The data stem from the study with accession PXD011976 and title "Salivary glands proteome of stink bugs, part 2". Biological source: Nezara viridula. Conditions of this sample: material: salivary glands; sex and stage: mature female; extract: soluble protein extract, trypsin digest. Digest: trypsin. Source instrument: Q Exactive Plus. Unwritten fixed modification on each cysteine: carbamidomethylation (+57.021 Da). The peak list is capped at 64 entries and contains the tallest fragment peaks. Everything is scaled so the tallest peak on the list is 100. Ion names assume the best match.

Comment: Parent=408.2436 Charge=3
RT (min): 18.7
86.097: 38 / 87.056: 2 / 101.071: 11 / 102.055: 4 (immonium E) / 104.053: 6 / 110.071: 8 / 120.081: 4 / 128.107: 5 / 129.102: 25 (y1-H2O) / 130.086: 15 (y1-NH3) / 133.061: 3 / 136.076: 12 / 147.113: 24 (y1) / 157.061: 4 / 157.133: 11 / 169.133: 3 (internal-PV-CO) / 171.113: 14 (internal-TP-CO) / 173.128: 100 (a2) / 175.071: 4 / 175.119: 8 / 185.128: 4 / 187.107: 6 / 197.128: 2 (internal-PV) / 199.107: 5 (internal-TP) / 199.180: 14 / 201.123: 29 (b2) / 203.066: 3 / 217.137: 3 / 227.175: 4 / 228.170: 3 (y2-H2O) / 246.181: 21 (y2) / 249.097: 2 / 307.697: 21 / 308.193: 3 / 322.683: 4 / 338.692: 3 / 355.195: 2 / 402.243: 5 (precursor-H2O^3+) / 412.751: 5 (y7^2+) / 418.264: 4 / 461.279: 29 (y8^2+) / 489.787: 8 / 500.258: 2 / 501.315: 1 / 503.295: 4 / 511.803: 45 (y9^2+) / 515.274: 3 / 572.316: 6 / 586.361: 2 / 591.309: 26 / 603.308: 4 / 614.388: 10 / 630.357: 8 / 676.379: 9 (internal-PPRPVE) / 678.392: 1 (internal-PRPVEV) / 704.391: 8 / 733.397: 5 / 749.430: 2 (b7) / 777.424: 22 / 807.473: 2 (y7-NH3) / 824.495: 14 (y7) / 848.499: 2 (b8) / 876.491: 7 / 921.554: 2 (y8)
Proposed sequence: TVTPPRPVEVK (confident)
Chemical formula: C55H95N15O16
Calculated mass: 1221.7081 Da
Precursor error: +0.7 ppm
Bonds covered: 7 of 10
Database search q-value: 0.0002